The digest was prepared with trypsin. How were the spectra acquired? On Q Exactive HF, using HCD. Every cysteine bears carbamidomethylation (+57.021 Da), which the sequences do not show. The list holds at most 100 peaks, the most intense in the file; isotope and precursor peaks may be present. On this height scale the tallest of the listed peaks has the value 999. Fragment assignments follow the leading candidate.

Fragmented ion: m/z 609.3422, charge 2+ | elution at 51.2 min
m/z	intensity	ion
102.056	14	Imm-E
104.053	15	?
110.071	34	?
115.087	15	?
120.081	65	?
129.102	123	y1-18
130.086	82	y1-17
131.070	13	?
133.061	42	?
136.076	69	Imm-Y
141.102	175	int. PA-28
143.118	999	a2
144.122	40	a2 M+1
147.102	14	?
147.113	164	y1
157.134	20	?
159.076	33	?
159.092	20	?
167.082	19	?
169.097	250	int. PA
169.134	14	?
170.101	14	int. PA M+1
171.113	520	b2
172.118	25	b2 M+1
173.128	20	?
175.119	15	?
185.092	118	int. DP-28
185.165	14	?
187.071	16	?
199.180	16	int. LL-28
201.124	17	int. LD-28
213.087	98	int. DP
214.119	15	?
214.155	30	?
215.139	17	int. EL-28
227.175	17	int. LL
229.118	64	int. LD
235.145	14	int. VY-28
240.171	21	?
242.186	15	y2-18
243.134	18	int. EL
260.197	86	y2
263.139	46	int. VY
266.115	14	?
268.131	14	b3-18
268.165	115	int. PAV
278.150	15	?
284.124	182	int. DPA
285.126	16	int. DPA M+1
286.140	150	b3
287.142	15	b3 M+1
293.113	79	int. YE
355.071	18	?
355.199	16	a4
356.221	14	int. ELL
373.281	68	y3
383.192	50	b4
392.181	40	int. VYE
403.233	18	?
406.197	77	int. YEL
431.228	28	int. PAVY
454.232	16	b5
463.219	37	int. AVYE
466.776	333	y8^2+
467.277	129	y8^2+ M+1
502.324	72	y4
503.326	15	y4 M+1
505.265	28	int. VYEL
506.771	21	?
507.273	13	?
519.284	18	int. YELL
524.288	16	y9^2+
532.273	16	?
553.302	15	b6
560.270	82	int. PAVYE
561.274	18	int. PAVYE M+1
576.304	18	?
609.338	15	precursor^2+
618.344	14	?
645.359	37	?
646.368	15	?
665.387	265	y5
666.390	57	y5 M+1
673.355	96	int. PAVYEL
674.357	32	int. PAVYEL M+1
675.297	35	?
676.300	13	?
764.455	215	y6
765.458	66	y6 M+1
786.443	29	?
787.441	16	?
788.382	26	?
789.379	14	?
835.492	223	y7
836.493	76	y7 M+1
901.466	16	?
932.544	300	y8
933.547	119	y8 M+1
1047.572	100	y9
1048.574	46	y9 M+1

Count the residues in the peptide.
Peptide length = 11 residues.

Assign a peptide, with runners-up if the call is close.
1) GLDPAVYELLK - confident, 99%